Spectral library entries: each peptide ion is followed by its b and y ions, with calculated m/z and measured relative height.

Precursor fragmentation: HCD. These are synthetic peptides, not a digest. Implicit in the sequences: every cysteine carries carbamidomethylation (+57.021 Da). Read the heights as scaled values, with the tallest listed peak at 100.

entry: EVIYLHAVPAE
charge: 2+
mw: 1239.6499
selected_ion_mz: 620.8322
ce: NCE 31
Mz: [148.060, 219.098, 229.118, 316.150, 342.202, 415.219, 486.256, 505.266, 618.350, 623.315, 736.399, 755.409, 826.446, 899.462, 925.514, 1012.546, 1093.604]
I: [18, 14, 18, 100, 5, 2, 1, 6, 3, 3, 2, 9, 28, 3, 32, 7, 2]
ann: ["y1", "y2", "b2", "y3", "b3", "y4", "y5", "b4", "b5", "y6", "y7", "b6", "b7", "y8", "b8", "y9", "b10"]

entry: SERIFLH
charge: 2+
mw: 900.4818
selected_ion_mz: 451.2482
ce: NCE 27
Mz: [156.077, 217.082, 269.161, 317.171, 343.211, 373.183, 416.229, 486.267, 529.313, 633.336, 685.414, 746.420]
I: [100, 2, 8, 1, 5, 5, 3, 4, 2, 23, 3, 92]
ann: ["y1", "b2", "y2", "b5^2", "y5^2", "b3", "y3", "b4", "y4", "b5", "y5", "b6"]

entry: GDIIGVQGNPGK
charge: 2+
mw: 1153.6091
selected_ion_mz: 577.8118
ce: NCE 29
Mz: [147.113, 286.140, 301.187, 399.224, 415.230, 435.246, 456.245, 472.251, 555.314, 600.310, 699.378, 756.400, 869.484, 1008.511]
I: [21, 55, 34, 7, 5, 11, 3, 16, 6, 21, 17, 100, 30, 2]
ann: ["y1", "b3", "y3", "b4", "y4", "y9^2", "b5", "y5", "b6", "y6", "y7", "y8", "y9", "b11"]

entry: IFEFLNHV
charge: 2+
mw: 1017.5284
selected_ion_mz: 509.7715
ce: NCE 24
Mz: [118.086, 255.145, 261.160, 369.188, 390.202, 453.229, 482.272, 537.271, 629.341, 758.383, 905.452]
I: [1, 4, 46, 8, 13, 7, 11, 3, 33, 100, 44]
ann: ["y1", "y2", "b2", "y3", "b3", "y7^2", "y4", "b4", "y5", "y6", "y7"]

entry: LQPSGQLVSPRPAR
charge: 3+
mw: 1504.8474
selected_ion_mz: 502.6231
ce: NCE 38
Mz: [175.119, 242.150, 342.201, 343.209, 391.735, 448.277, 483.256, 512.307, 540.817, 582.330, 584.333, 596.363, 632.860, 666.375, 683.395, 782.463, 895.547, 1167.659]
I: [10, 13, 2, 7, 3, 4, 5, 2, 15, 2, 38, 3, 100, 13, 5, 4, 3, 2]
ann: ["y1", "b2", "y6^2", "y3", "y7^2", "y8^2", "b5", "y9^2", "y10^2", "b11^2", "y11^2", "y5", "y12^2", "b13^2", "y6", "y7", "y8", "y11"]

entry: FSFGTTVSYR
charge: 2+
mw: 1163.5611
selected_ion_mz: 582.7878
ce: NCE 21
Mz: [175.119, 235.108, 338.182, 363.693, 382.176, 425.214, 439.198, 465.738, 509.254, 524.283, 540.245, 625.330, 641.293, 726.378, 740.361, 783.400, 930.468, 1017.500]
I: [5, 67, 8, 3, 8, 36, 13, 77, 13, 28, 10, 54, 3, 36, 5, 100, 100, 28]
ann: ["y1", "b2", "y2", "y6^2", "b3", "y3", "b4", "y8^2", "y9^2", "y4", "b5", "y5", "b6", "y6", "b7", "y7", "y8", "y9"]

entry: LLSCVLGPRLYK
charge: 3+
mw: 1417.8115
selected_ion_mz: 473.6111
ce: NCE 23
Mz: [227.175, 473.298, 553.313, 596.829, 653.371, 676.414, 733.436, 846.520, 945.588]
I: [11, 8, 6, 100, 24, 1, 4, 3, 2]
ann: ["b2", "y8^2", "y9^2", "y10^2", "y11^2", "y5", "y6", "y7", "y8"]

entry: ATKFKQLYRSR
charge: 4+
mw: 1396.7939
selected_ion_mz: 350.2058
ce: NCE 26
Mz: [173.092, 175.119, 262.151, 291.161, 347.703, 366.545, 409.250, 411.733, 442.926, 448.255, 475.780, 549.314, 613.362]
I: [2, 2, 1, 3, 12, 5, 33, 22, 85, 1, 22, 100, 4]
ann: ["b2", "y1", "y2", "y4^2", "y5^2", "y8^3", "b7^2", "y6^2", "y10^3", "b4", "y7^2", "y8^2", "y9^2"]

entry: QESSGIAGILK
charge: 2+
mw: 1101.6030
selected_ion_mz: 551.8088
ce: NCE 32
Mz: [147.113, 258.108, 260.197, 345.140, 373.281, 379.742, 430.302, 501.340, 614.424, 671.445, 758.477, 845.509, 974.552]
I: [36, 27, 51, 7, 9, 6, 50, 96, 24, 85, 51, 100, 13]
ann: ["y1", "b2", "y2", "b3", "y3", "y8^2", "y4", "y5", "y6", "y7", "y8", "y9", "y10"]

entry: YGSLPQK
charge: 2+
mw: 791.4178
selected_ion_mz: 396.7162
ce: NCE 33
Mz: [147.113, 221.092, 275.171, 308.124, 372.224, 485.308, 572.340, 629.362]
I: [14, 14, 8, 7, 100, 6, 6, 36]
ann: ["y1", "b2", "y2", "b3", "y3", "y4", "y5", "y6"]

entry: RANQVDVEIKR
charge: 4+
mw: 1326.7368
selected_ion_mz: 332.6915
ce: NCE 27
Mz: [171.598, 175.119, 208.653, 228.146, 235.627, 273.174, 303.214, 322.708, 342.188, 380.222, 385.216, 416.298, 429.756, 470.247, 545.341, 644.409, 759.436]
I: [1, 19, 4, 24, 3, 6, 16, 32, 32, 81, 1, 38, 10, 38, 100, 12, 15]
ann: ["b3^2", "y1", "y3^2", "b2", "b4^2", "y4^2", "y2", "y5^2", "b3", "y6^2", "b10^3", "y3", "y7^2", "b4", "y4", "y5", "y6"]

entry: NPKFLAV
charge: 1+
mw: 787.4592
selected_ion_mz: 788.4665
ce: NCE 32
Mz: [212.103, 340.198, 487.266, 577.371, 600.350, 671.388, 674.424]
I: [16, 68, 100, 27, 63, 46, 21]
ann: ["b2", "b3", "b4", "y5", "b5", "b6", "y6"]

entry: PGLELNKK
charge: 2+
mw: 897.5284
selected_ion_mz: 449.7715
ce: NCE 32
Mz: [147.113, 155.081, 268.166, 275.208, 372.734, 389.251, 397.208, 401.245, 502.335, 510.292, 624.335, 631.377, 744.461, 752.430, 801.483]
I: [21, 51, 18, 13, 2, 16, 25, 6, 21, 9, 5, 28, 25, 6, 100]
ann: ["y1", "b2", "b3", "y2", "y6^2", "y3", "b4", "y7^2", "y4", "b5", "b6", "y5", "y6", "b7", "y7"]